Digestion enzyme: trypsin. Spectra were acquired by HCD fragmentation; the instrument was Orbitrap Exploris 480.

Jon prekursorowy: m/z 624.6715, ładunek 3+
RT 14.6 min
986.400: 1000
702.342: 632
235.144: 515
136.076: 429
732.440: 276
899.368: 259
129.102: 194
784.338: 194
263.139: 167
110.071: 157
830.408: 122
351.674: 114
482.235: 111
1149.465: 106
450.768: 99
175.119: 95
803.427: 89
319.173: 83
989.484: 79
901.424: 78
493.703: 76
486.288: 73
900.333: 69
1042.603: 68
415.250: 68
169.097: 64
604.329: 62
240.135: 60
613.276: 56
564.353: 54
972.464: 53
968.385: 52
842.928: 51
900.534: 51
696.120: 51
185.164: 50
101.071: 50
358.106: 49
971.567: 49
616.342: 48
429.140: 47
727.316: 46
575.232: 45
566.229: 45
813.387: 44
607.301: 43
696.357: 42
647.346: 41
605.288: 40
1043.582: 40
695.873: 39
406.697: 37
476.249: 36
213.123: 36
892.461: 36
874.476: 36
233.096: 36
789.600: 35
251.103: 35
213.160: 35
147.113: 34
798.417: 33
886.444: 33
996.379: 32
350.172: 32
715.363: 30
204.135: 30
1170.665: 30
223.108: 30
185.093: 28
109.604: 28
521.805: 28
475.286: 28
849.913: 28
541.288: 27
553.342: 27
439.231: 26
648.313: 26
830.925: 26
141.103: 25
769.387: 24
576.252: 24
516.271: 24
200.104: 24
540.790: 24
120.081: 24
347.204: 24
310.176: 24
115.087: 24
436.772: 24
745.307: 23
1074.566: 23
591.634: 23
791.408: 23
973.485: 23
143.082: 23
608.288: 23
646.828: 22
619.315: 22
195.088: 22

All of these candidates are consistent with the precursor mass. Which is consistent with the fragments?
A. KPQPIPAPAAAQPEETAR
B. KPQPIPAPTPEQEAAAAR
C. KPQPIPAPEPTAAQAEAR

The answer is A, KPQPIPAPAAAQPEETAR. How many b and y ions match? 17 for A, 4 for B and 4 for C.

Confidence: secure
Fragment ions: imm(Q) (101.071), b3-NH3++ (169.097), y1+ (175.119), int. APA (240.135), y3+ (347.204), y6++ (351.674), y7-H2O++ (406.697), b8++ (415.250), int. PAAAQ (439.231), b9++ (450.768), y4+ (476.249), b10++ (486.288), b11++ (521.805), b5+ (564.353), y5+ (605.288), y6+ (702.342), b7+ (732.440), y7+ (830.408), b9+ (900.534), b10+ (971.567), b11+ (1042.603), b12+ (1170.665)
Another precursor seems to contribute: EMDAAQESALGK (2+), giving y1+ (147.113), y2+ (204.135), y5+ (475.286), y6+ (604.329), y8+ (803.427), y10+ (989.484)